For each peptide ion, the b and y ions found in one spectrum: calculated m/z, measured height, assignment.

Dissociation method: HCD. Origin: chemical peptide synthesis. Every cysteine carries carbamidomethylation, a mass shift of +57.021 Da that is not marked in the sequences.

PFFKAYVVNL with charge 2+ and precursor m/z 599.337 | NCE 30
132.1019 = 42.0 [y1]
245.1284 = 51.0 [b2]
246.1448 = 100.0 [y2]
345.2133 = 15.0 [y3]
377.6998 = 5.0 [b6 2+]
392.1969 = 19.0 [b3]
427.2340 = 26.0 [b7 2+]
476.7682 = 15.0 [b8 2+]
477.2764 = 5.0 [y8 2+]
520.2918 = 29.0 [b4]
533.7897 = 14.0 [b9 2+]
591.3289 = 29.0 [b5]
754.3923 = 46.0 [b6]
806.4771 = 5.0 [y7]
853.4607 = 99.0 [b7]
952.5291 = 69.0 [b8]
953.5455 = 49.0 [y8]
1066.5720 = 11.0 [b9]
1100.6139 = 14.0 [y9]

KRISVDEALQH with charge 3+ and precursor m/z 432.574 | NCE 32
156.0768 = 100.0 [y1]
199.1133 = 2.0 [y3 2+]
243.1634 = 4.0 [b4 2+]
284.1353 = 14.0 [y2]
285.2033 = 5.0 [b2]
292.6976 = 3.0 [b5 2+]
350.2110 = 12.0 [b6 2+]
397.2194 = 20.0 [y3]
398.2874 = 2.0 [b3]
414.7323 = 4.0 [b7 2+]
450.2509 = 6.0 [b8 2+]
468.2565 = 14.0 [y4]
485.3195 = 13.0 [b4]
584.3879 = 12.0 [b5]
597.2991 = 11.0 [y5]
699.4148 = 22.0 [b6]
712.3260 = 13.0 [y6]
828.4574 = 9.0 [b7]
899.4945 = 10.0 [b8]
1012.5786 = 4.0 [b9]

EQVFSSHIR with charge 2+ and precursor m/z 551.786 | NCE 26
175.1190 = 10.0 [y1]
258.1085 = 49.0 [b2]
288.2030 = 7.0 [y2]
300.1666 = 2.0 [y5 2+]
357.1768 = 17.0 [b3]
373.7008 = 15.0 [y6 2+]
423.2350 = 18.0 [y7 2+]
425.2619 = 8.0 [y3]
487.2643 = 5.0 [y8 2+]
504.2453 = 2.0 [b4]
512.2939 = 20.0 [y4]
599.3260 = 59.0 [y5]
746.3944 = 100.0 [y6]
815.3682 = 2.0 [b7]
845.4628 = 77.0 [y7]
928.4523 = 3.0 [b8]

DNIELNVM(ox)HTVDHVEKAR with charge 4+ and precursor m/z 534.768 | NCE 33
175.1190 = 23.4 [y1]
230.0771 = 100.0 [b2]
246.1561 = 4.3 [y2]
301.6847 = 6.4 [y5 2+]
343.1612 = 8.5 [b3]
370.2141 = 25.5 [y6 2+]
374.2510 = 10.6 [y3]
397.8792 = 3.2 [y10 3+]
427.7276 = 7.4 [y7 2+]
446.8910 = 5.3 [y11 3+]
477.2618 = 7.4 [y8 2+]
479.9138 = 11.7 [y12 3+]
503.2936 = 31.9 [y4]
517.9280 = 38.3 [y13 3+]
527.7856 = 21.3 [y9 2+]
555.6227 = 95.8 [y14 3+]
596.3151 = 36.2 [y10 2+]
598.6370 = 30.9 [y15 3+]
602.3621 = 20.2 [y5]
636.3317 = 19.2 [y16 3+]
669.8328 = 37.2 [y11 2+]
719.3670 = 25.5 [y12 2+]
739.4210 = 8.5 [y6]
776.3884 = 25.5 [y13 2+]
832.9305 = 19.2 [y14 2+]
854.4479 = 7.4 [y7]
897.4518 = 6.4 [y15 2+]
953.5163 = 4.3 [y8]
1054.5640 = 5.3 [y9]